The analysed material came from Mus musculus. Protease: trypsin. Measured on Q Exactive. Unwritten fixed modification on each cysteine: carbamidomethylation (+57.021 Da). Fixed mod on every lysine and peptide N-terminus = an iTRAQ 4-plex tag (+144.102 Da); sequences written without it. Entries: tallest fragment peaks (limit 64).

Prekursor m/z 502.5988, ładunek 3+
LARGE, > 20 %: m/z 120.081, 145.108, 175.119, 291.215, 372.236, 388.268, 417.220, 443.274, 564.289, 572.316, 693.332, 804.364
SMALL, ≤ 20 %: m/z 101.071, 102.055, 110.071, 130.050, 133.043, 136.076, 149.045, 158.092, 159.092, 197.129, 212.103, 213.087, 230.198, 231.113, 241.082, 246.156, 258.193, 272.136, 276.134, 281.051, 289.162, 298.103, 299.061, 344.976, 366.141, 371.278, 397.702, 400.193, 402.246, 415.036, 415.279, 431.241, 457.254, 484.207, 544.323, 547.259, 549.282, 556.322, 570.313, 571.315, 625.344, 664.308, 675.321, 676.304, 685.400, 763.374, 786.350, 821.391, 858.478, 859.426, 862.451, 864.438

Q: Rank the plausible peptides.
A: INAELQEFQNR
Certainty: firm

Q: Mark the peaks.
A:
- immonium Q, 101.071
- immonium E, 102.055
- immonium F, 120.081
- intact tag, 145.108
- y1-NH3, 158.092
- y1, 175.119
- a1, 230.198
- b1, 258.193
- y2-NH3, 272.136
- FQ internal, 276.134
- y2, 289.162
- b2, 372.236
- y3-NH3, 400.193
- a3, 415.279
- y3, 417.220
- b3, 443.274
- a4, 544.323
- y4-NH3, 547.259
- y4, 564.289
- b4, 572.316
- y5-H2O, 675.321
- y5-NH3, 676.304
- b5, 685.400
- y5, 693.332
- y6-NH3, 804.364
- y6, 821.391